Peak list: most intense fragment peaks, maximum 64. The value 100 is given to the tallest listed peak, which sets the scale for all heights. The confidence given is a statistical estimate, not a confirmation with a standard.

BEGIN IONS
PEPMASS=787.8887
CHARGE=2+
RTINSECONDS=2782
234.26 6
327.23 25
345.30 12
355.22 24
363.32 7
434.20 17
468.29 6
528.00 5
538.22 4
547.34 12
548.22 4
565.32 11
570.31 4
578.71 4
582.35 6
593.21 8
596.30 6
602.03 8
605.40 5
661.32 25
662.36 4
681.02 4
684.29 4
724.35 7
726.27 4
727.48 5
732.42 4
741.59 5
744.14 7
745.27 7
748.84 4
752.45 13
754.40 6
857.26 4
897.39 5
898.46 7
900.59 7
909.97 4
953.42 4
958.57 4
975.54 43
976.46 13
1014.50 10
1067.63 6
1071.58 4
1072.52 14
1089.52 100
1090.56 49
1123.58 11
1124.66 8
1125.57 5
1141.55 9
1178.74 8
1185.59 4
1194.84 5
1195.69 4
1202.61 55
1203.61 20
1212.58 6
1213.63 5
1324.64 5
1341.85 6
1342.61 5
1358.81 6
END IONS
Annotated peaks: 234.26 y2, 345.30 a4 or y3-H2O, 355.22 b4-H2O, 363.32 y3, 434.20 y4, 468.29 b5-H2O, 547.34 y5, 548.22 y5 isotope, 582.35 b6-H2O, 602.03 y10 2+, 661.32 y6, 662.36 y6 isotope, 897.39 b8-NH3, 975.54 y8, 976.46 y8 isotope, 1071.58 y9-H2O, 1072.52 y9-NH3, 1089.52 y9, 1090.56 y9 isotope, 1123.58 b10-H2O, 1141.55 b10, 1185.59 y10-NH3, 1202.61 y10, 1203.61 y10 isotope, 1212.58 b11, 1213.63 b11 isotope, 1324.64 b12-NH3, 1358.81 y12
Candidate: ESGVINE(+57.02)QNLAESK
Certainty: outside chance
Runners-up: ESGVINE(+57.02)QNIAESK (outside chance)
Neutral mass: 1573.763 Da

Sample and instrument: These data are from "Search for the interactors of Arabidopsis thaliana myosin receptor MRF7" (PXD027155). organism=Arabidopsis thaliana. The sample: strain: Col-0; material: whole seedlings; genotype: wild type; treatment: GFP-Trap pull-down; time: 2 weeks; medium: half-strength MS agar; extract: GFP-Trap co-immunoprecipitate, in-gel trypsin digest. The enzyme used for digestion was trypsin. The instrument was LTQ Orbitrap Velos, and the fragmentation method was CID. Fragment m/z values are accurate only to about 0.5.